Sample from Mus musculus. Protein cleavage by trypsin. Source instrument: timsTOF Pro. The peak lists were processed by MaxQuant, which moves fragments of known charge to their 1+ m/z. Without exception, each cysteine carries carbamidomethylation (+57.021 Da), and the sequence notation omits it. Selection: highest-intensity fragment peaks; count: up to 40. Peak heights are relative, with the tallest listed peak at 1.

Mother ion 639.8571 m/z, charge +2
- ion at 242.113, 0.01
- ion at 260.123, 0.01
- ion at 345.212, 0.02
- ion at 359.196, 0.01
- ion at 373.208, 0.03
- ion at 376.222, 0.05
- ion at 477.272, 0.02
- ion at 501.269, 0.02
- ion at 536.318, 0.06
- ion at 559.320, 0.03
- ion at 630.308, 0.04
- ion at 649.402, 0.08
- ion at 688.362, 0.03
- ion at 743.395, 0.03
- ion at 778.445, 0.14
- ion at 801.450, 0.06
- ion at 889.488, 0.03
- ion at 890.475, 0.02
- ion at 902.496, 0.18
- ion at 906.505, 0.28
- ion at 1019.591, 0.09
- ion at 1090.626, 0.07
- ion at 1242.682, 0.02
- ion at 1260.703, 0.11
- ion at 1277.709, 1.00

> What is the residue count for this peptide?
10 residues.

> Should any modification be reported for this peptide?
Yes: hydroxyisobutyrylation on K9.

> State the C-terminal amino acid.
Residue: arginine (R).

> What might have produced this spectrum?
{"STAIQELFK[+86.0368]R": "highly likely, 90%"}

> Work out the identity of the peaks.
536.318 -> y3; 649.402 -> y4; 778.445 -> y5; 906.505 -> y6; 1019.591 -> y7; 1090.626 -> y8; 260.123 -> b3; 373.208 -> b4; 501.269 -> b5; 630.308 -> b6; 743.395 -> b7; 242.113 -> b3-H2O; 345.212 -> a4

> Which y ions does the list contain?
y3, y4, y5, y6, y7 and y8.

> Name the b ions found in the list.
b3, b4, b5, b6 and b7.

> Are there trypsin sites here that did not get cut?
Zero.